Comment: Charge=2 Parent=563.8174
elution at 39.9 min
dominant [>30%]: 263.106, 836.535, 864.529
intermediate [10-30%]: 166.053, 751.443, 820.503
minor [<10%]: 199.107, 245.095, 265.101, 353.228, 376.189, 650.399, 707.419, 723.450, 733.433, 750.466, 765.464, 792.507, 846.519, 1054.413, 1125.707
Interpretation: VPRPLSTLPM[Oxidation] (prob. 0.99)
Mods: oxidation on M10
Intensity explained: 91%
Taxon: Homo sapiens
Order taken from the database: V1-R3, P4-S6
Identified fragments: 263.106 y2, 864.529 b8, 836.535 a8, 751.443 b7, 166.053 y1, 199.107 y2-CH4SO, 733.433 b7-H2O, 846.519 b8-H2O, 353.228 b3, 723.450 a7, 376.189 y3, 650.399 b6, 245.095 y2-H2O

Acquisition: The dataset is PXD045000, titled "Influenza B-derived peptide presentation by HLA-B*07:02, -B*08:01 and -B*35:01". Sample: Homo sapiens. Recorded for this sample: strain: C1R.B*07:02; material: B-lymphoblastoid cells; genotype: transfected with HLA-B*07:02; treatment: uninfected; extract: HLA class I peptides immunopurified with W6/32 antibody; fraction: pool 2. The peptides were measured without protease digestion. Data were collected on Q Exactive.